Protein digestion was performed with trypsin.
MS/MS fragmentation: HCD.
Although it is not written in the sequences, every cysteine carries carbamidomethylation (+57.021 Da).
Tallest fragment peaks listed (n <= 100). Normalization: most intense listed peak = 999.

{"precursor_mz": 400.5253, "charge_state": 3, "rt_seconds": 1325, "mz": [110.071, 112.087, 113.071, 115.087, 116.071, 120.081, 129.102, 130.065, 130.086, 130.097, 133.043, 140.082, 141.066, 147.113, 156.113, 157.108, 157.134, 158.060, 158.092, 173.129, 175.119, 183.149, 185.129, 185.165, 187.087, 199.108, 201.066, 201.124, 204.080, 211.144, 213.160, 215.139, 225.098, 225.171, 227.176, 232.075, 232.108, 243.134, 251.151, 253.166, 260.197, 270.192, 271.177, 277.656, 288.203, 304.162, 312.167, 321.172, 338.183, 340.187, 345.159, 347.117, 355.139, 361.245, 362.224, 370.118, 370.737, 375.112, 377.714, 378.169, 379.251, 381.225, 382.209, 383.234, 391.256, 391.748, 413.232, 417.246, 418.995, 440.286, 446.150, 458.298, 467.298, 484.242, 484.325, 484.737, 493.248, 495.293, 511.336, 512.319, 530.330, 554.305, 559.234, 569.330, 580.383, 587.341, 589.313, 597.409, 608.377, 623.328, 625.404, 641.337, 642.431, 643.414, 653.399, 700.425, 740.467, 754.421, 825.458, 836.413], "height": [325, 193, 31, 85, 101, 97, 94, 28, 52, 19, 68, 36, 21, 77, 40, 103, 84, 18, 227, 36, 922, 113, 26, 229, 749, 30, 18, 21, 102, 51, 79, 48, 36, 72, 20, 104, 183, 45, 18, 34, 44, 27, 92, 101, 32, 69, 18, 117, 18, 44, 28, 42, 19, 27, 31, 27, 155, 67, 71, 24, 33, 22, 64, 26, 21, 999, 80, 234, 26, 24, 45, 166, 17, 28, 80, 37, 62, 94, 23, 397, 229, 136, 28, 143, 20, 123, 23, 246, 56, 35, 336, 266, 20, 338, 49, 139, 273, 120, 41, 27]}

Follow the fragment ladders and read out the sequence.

At charge 3+, a precursor m/z of 400.5253 gives a neutral mass of 1198.554 Da.

Take water plus a proton (19.018) as the start and read the y series from the C-terminus:
y1 175.119: +156.101 = R
y2 304.162: +129.043 = E
y3 417.246: +113.084 = L/I
y4 554.305: +137.059 = H
y5 641.337: +87.032 = S
y6 754.421: +113.084 = L/I
y7 825.458: +71.037 = A
From the end of the y ladder to the whole peptide (MH+): 374.10 = an unresolved gap

Start at 1.007 (a proton) and follow the b series from the N-terminus:
b ion 375.112: +374.105 = an unresolved gap
b ion 446.150: +71.038 = A
b ion 559.234: +113.084 = L/I

That gives {374.105}ALSHLER; these steps do not settle the rest. Leu and Ile weigh the same, so both are written L.

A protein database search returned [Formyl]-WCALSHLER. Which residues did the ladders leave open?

[Formyl]-WC[Carbamidomethyl] accounts for the 374.105 gap (calc. 374.105).
Calculated mass 1198.555 Da; observed 1198.554 Da.

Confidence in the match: 90%
Marked peaks: y1 175.119; a1 187.087; imm. H 110.071; y5 641.337; y3 417.246; y1-NH3 158.092; imm. R-NH3 112.087; y4 554.305; y6 754.421; y5(2+) 321.172; y1-H2O 157.108; y4(2+) 277.656; y7(2+) 413.232; y6(2+) 377.714; y2 304.162; imm. C(cam) 133.043; b2 375.112; y8(2+) 493.248; b3 446.150; a2 347.117; y7 825.458; y8-NH3(2+) 484.737; y5-H2O 623.328; internal-CAL 345.159; b4 559.234; y8-H2O(2+) 484.242; internal-LSH 338.183; y5-H2O(2+) 312.167